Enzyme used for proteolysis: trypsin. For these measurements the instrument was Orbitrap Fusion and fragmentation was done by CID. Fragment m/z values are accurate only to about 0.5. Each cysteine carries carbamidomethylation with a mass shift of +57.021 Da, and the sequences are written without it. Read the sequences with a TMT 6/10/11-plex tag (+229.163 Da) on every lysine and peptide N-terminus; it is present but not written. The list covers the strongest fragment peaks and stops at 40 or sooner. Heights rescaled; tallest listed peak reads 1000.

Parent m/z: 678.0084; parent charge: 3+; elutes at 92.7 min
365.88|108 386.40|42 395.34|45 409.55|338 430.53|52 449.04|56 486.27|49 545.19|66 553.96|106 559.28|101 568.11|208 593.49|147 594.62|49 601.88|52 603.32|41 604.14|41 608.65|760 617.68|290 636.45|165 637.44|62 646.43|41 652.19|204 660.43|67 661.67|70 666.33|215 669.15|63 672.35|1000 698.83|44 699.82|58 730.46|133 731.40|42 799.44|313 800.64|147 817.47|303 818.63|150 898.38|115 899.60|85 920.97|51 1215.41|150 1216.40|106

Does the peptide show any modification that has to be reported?
Nope.

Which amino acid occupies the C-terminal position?
The residue is arginine (R).

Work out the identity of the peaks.
y5 (636.45), y6 +Y (799.44), y7 +V (898.38), y10 +PGY (1215.41), y10++ (608.65), y11++ +S (652.19), b2 +VT (430.53), b3 +Y (593.49), b4 +H (730.46), b4++ (365.88), b5 +S (817.47), b5++ (409.55), b7++ +PG (486.27), b8++ +Y (568.11), b9++ +V (617.68), b10++ +Y (698.83), p-H2O+++ (672.35), b3 M+1 (594.62), y5 M+1 (637.44), b4 M+1 (731.40), b5 M+1 (818.63), y10 M+1 (1216.40)

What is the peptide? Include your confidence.
VTYHSPGYVYGQFER
Estimated probability: 99%
Other possibilities: -

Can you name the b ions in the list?
b2, b3, b4, b5, b7, b8, b9 and b10.